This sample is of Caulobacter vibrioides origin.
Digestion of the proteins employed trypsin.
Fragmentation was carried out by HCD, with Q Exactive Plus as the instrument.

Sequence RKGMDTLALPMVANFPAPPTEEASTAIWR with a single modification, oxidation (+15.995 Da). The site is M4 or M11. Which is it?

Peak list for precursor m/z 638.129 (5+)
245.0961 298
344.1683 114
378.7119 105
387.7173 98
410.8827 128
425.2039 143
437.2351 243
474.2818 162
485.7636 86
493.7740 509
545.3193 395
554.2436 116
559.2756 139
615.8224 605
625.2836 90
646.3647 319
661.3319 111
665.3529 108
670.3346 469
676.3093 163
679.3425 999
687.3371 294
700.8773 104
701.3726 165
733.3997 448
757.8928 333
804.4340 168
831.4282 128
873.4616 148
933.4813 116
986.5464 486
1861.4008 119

The site that agrees with b_8(2+) at 437.2351, b_9(2+) at 493.7740 and b_9 at 986.5464 is M11 and not M4. M11 bears the modification, and the peptide is RKGMDTLALPM[Oxidation]VANFPAPPTEEASTAIWR.

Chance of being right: 99%
Fragment ions:
474.28  y_3
545.32  y_4
646.36  y_5
733.40  y_6
804.43  y_7
933.48  y_8
679.34  y_12(2+)
873.46  b_8
437.24  b_8(2+)
986.55  b_9
493.77  b_9(2+)
615.82  b_11(2+)
410.88  b_11(3+)
665.35  b_12(2+)
700.88  b_13(2+)
757.89  b_14(2+)
831.43  b_15(2+)
344.17  y_2-17
670.33  y_12-18(2+)
245.10  internal PM[Oxidation]
425.20  internal PPTE
554.24  internal PPTEE
625.28  internal PPTEEA
676.31  internal PM[Oxidation]VANF
701.37  b_13(2+) M+1